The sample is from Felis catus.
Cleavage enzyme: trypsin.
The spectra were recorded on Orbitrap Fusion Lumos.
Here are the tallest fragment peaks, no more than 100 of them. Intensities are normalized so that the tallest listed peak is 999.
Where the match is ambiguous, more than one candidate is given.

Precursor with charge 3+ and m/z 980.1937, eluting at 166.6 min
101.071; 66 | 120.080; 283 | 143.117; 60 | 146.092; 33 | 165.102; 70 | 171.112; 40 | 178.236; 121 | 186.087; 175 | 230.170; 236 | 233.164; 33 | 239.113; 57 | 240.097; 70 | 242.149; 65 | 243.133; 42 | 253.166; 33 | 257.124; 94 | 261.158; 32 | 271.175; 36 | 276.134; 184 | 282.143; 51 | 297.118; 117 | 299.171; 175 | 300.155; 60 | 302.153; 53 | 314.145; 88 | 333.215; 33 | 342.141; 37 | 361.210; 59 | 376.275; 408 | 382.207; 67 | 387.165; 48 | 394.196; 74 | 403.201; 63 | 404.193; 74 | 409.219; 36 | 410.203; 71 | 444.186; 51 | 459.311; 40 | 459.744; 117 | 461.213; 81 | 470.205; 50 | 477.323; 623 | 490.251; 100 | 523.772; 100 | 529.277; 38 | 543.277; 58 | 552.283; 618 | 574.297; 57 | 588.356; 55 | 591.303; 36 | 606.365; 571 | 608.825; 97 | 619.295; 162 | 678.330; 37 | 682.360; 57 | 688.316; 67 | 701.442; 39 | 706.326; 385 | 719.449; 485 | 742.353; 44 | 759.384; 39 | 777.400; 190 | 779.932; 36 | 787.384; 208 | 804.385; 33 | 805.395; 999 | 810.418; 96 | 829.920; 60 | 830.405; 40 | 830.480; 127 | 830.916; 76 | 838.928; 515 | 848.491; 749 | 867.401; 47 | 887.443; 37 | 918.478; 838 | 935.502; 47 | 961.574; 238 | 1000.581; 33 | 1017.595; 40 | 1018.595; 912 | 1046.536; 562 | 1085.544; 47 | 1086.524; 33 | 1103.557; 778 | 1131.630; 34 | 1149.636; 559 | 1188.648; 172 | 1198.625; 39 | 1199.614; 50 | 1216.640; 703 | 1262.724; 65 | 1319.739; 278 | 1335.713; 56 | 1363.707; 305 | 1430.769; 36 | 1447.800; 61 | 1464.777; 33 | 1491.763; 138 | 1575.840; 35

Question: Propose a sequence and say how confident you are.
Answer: [TMT6plex]-MEESVIQGLFQQGLMGIEIETK[TMT6plex]
Chance of being right: 0.99

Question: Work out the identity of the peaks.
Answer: 805.395: b5; 1018.595: y7; 918.478: b6; 1103.557: b8; 848.491: y5; 1216.640: b9; 477.323: y2; 606.365: y3; 1046.536: b7; 1149.636: y8; 719.449: y4; 376.275: y1; 706.326: b4; 1363.707: b10; 120.080: immonium F; 1319.739: y10; 961.574: y6; 230.170: cleaved tag; 787.384: b5-H2O; 777.400: a5; 276.134: int(FQ); 186.087: int(QG); 299.171: int(IQG); 1188.648: a9; 619.295: b3; 1491.763: b11; 830.480: y5-H2O; 490.251: b2; 257.124: int(QQ); 314.145: int(QQG); 461.213: int(FQQG); 404.193: int(FQQ); 688.316: b4-H2O; 101.071: immonium Q; 242.149: int(IQ); 1262.724: y9; 1447.800: y11; 143.117: int(GL-CO); 300.155: int(GIE); 361.210: b1; 1335.713: a10; 588.356: y3-H2O; 302.153: int(GLM); 282.143: int(GIE-H2O); 1199.614: b9-NH3; 1085.544: b8-H2O; 243.133: int(IE); 459.311: y2-H2O; 171.112: int(GL); 701.442: y4-H2O; 1198.625: b9-H2O; 678.330: a4; 1430.769: y11-NH3; 591.303: a3; 1131.630: y8-H2O; 233.164: int(LF-CO); 1000.581: y7-H2O; 1086.524: b8-NH3; 333.215: a1; 261.158: int(LF)

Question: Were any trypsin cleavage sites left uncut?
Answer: No site was missed.